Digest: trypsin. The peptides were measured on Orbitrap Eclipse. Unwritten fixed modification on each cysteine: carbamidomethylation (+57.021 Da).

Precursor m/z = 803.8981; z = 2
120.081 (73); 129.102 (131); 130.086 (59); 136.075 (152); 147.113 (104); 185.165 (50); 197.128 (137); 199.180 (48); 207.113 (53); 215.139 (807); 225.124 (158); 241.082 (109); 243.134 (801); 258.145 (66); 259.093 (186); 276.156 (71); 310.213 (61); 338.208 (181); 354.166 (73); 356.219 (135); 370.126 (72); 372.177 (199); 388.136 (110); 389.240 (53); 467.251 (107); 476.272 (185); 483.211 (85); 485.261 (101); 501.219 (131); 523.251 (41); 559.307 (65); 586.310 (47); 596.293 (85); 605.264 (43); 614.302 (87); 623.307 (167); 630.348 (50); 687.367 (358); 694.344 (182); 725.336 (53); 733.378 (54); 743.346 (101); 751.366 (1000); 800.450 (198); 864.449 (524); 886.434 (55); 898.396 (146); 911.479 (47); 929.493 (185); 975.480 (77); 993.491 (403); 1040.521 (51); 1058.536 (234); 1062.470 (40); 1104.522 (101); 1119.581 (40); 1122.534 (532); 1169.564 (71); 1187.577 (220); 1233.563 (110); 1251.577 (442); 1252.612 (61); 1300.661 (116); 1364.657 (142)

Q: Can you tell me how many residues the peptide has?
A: 14 residues.

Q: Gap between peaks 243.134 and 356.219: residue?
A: The step is 113.085; leucine or isoleucine (L/I) has residue mass 113.084 and matches it.

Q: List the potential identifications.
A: ELLEEELGAM(ox)SLEK
Est. probability: 99%

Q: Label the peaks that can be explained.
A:
m/z 129.102: y1-H2O
m/z 130.086: y1-NH3
m/z 147.113: y1
m/z 215.139: a2
m/z 225.124: b2-H2O
m/z 241.082: int EE-H2O
m/z 243.134: b2
m/z 258.145: y2-H2O
m/z 259.093: int EE
m/z 276.156: y2
m/z 338.208: b3-H2O
m/z 354.166: int LEE-H2O
m/z 356.219: b3
m/z 370.126: int EEE-H2O
m/z 372.177: int LEE
m/z 388.136: int EEE
m/z 389.240: y3
m/z 467.251: b4-H2O
m/z 476.272: y4
m/z 485.261: b4
m/z 501.219: int LEEE
m/z 559.307: y5-CH4SO
m/z 586.310: a5
m/z 596.293: b5-H2O
m/z 614.302: b5
m/z 623.307: y5
m/z 630.348: y6-CH4SO
m/z 687.367: y7-CH4SO
m/z 694.344: y6
m/z 725.336: b6-H2O
m/z 743.346: b6
m/z 751.366: y7
m/z 800.450: y8-CH4SO
m/z 864.449: y8
m/z 929.493: y9-CH4SO
m/z 975.480: y9-H2O
m/z 993.491: y9
m/z 1058.536: y10-CH4SO
m/z 1104.522: y10-H2O
m/z 1122.534: y10
m/z 1187.577: y11-CH4SO
m/z 1233.563: y11-H2O
m/z 1251.577: y11
m/z 1300.661: y12-CH4SO
m/z 1364.657: y12

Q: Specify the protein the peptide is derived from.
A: Lipoxygenase (KIW84_071989, A0A9D4VJQ2, Pisum sativum), residues 478 to 491.

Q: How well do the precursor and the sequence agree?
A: Calculation gives m/z 803.8977, hence an error of +0.6 ppm.